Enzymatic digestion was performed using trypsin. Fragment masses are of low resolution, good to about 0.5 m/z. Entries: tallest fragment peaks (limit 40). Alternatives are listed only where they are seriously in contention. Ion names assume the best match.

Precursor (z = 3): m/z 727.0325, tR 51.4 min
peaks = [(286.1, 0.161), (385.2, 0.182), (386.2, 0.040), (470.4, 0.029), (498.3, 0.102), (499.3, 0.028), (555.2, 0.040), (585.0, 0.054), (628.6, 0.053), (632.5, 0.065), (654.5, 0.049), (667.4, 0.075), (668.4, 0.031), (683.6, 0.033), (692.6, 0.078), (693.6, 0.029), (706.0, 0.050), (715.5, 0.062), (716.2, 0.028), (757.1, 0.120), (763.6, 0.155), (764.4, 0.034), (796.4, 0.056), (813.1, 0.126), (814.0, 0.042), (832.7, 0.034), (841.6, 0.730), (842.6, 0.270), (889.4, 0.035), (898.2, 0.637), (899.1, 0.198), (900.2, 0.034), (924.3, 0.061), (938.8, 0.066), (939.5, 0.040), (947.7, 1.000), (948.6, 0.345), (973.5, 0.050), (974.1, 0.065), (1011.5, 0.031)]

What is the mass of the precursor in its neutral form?
2178.076 Da, where the mass equals 3 times (m/z − 1.00728).

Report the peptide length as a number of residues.
The peptide has 19 residues.

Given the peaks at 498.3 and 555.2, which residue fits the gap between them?
The match is glycine (G): gap 56.9, residue mass 57.0.

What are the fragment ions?
ion	m/z
y6+	667.4
y7+ +E	796.4
y9+ +SQ	1011.5
y12++ +RDQ	706.0
y13++ +D	763.6
y14++ +V	813.1
y15++ +G	841.6
y16++ +I	898.2
y17++ +V	947.7
b2+ +VW	286.1
b3+ +V	385.2
b4+ +I	498.3
b5+ +G	555.2
b6+ +V	654.5
b10++	585.0
b12++ +SQ	692.6
b13++ +E	757.1
b17++	973.5
b3+ isotope	386.2
b4+ isotope	499.3
y6+ isotope	668.4

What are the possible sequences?
VWVIGVDRDQSQEGNYVSK 99%

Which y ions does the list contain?
y6, y7, y9, y12, y13, y14, y15, y16 and y17.